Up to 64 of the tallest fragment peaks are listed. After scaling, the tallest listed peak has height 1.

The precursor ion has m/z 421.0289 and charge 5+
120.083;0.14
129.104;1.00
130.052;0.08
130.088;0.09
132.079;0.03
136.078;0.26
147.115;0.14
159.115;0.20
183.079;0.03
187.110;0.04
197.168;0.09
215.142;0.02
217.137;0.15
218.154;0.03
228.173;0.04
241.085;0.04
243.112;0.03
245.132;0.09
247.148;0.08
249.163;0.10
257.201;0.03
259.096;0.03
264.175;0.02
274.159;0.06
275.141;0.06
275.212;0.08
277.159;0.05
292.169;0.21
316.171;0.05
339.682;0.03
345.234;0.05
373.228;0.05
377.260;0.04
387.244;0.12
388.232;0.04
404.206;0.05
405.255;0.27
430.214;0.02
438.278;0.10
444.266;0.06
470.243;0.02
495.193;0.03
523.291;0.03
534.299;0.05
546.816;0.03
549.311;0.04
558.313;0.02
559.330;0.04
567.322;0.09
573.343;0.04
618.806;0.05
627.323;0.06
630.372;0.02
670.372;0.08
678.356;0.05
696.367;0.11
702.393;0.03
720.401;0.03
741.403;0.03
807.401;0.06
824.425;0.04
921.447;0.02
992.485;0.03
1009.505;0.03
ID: KYLESVKPFANQEEYKK - almost certain
Modifications: none
Formula: C97H149N23O29
Precursor error: +9.0 ppm
Matched intensity: 86%
Bonds covered: 12 of 16
Protein: Peroxisomal carnitine O-octanoyltransferase (CROT, Q9UKG9)
Residues: 34-50
Order taken from the database: K1-Y2, S5-V6, P8-F9, A10-N11
Fragment assignments: 129.104 -> y1-H2O; 405.255 -> b3; 136.078 -> imm. Y; 292.169 -> b2; 159.115 -> int(SV-CO); 217.137 -> int(PF-CO); 120.083 -> imm. F; 147.115 -> y1; 387.244 -> b3-H2O; 696.367 -> y5; 438.278 -> y3; 249.163 -> int(YL-CO); 130.088 -> y1-NH3; 245.132 -> int(PF); 567.322 -> y4; 275.212 -> y2; 807.401 -> y6-NH3; 444.266 -> int(KPFA); 627.323 -> y10 2+; 274.159 -> b2-H2O; 275.141 -> b2-NH3; 618.806 -> y10-NH3 2+; 678.356 -> y5-H2O; 373.228 -> int(KPF); 534.299 -> b4; 404.206 -> y6-NH3 2+; 316.171 -> int(PFA); 277.159 -> int(YL); 187.110 -> int(SV); 549.311 -> y4-H2O; 377.260 -> a3; 824.425 -> y6; 241.085 -> int(EE-H2O); 388.232 -> b3-NH3; 228.173 -> int(VK); 546.816 -> b9 2+; 720.401 -> b6; 992.485 -> y8-NH3; 1009.505 -> y8; 702.393 -> b6-H2O; 243.112 -> int(NQ); 339.682 -> y5-H2O 2+; 259.096 -> int(EE); 257.201 -> y2-H2O; 430.214 -> int(PFAN); 921.447 -> y7-NH3; 264.175 -> a2

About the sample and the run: This sample is of Homo sapiens origin. The sample was digested using trypsin. Tandem mass spectra were obtained by HCD.